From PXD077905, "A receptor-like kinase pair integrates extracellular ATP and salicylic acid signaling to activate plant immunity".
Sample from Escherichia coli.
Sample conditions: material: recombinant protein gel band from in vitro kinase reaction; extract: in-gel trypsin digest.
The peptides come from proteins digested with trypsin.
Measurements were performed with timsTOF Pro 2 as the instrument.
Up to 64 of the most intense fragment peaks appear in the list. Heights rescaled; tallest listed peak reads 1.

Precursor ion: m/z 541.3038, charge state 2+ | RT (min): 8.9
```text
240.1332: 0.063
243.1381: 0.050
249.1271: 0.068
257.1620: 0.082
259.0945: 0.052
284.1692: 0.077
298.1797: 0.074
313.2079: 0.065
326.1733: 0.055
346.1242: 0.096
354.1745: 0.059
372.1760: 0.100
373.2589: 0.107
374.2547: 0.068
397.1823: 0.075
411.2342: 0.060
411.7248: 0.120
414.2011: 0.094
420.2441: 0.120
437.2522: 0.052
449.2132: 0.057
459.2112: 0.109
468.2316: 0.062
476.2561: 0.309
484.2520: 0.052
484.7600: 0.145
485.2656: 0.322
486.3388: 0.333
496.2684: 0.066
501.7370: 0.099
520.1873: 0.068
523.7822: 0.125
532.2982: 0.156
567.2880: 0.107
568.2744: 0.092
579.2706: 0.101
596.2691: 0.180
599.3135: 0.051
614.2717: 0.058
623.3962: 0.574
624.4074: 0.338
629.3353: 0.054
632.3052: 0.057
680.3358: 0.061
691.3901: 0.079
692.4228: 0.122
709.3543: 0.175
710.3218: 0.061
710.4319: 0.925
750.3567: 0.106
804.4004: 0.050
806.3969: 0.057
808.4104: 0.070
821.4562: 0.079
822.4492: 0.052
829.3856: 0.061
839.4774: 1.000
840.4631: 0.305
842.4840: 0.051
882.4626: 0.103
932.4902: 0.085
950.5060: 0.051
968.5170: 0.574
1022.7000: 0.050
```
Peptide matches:
1) LEESHIVVR	firm, 99%
Chemical formula: C47H80N14O15; Calculated mass: 1080.5928 Da; Matched intensity: 63%; Bond coverage: 7 of 8; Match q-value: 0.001; From protein: Alpha-galactosidase (melA, P06720); Location: 46-54; Precursor neutral mass: 1080.593 Da
Annotation: y7 839.4774 | y6 710.4319 | y5 623.3962 | y8 968.5170 | y4 486.3388 | y8-NH3(2+) 476.2561 | b5 596.2691 | b6 709.3543 | prec-H2O(2+) 532.2982 | y8(2+) 484.7600 | y6-H2O 692.4228 | y7-NH3(2+) 411.7248 | y7(2+) 420.2441 | b4 459.2112 | y3 373.2589 | b3 372.1760 | internal-EES 346.1242 | a5 568.2744 | y2-NH3 257.1620 | y7-H2O 821.4562 | b7 808.4104 | y7-H2O(2+) 411.2342 | internal-EE 259.0945 | internal-SHIV 437.2522 | y7-NH3 822.4492 | y8-H2O 950.5060 | b2 243.1381